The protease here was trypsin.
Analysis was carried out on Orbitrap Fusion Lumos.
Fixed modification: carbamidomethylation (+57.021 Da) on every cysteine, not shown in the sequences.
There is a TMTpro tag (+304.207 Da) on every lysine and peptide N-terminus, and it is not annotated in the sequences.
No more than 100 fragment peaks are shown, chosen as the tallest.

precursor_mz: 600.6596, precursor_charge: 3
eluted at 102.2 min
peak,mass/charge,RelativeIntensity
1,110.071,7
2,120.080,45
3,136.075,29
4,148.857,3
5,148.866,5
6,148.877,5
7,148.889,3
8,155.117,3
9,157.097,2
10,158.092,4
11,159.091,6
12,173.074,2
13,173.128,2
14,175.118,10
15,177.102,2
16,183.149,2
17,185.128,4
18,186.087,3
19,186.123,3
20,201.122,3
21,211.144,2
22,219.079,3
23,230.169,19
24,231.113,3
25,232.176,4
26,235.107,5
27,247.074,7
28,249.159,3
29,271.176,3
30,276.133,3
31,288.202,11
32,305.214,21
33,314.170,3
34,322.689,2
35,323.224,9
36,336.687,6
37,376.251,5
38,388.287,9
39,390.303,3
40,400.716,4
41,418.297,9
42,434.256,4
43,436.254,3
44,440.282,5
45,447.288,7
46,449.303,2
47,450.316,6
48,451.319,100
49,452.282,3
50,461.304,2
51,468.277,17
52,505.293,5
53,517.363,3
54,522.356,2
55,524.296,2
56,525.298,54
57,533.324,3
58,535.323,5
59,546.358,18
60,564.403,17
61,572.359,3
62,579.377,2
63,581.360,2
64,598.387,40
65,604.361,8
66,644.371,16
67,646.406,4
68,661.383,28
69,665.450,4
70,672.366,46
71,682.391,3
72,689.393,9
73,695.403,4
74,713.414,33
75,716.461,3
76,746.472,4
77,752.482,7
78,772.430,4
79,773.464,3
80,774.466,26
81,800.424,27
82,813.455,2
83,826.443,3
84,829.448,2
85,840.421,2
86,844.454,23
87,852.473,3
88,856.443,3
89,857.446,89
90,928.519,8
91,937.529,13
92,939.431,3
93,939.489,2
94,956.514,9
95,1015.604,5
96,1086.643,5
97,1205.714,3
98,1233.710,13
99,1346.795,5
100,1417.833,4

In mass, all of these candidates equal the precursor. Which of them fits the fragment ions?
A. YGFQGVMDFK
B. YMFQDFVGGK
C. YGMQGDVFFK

Option: A; peptide: YGFQGVMDFK.

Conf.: 99%
Interpreted peaks: 451.319: y1, 857.446: b5, 525.298: b2, 672.366: b3, 120.080: F immonium, 598.387: y2, 713.414: y3, 136.075: Y immonium, 800.424: b4, 844.454: y4, 305.214: whole tag, 468.277: b1, 644.371: a3, 956.514: b6, 928.519: a6, 247.074: int MD, 440.282: a1, 158.092: int QG-CO, 695.403: y3-H2O, 772.430: a4, 219.079: int MD-CO, 276.133: int FQ, 826.443: y4-H2O, 186.087: int QG, 157.097: int GV, 581.360: y2-NH3, 840.421: b5-NH3, 829.448: a5, 939.489: b6-NH3
Probable co-eluting peptide: EAVGIYISTLK (3+, m/z 601.37): 505.293: b2, 564.403: y2, 604.361: b3, 661.383: b4, 665.450: y3, 752.482: y4, 774.466: b5, 937.529: b6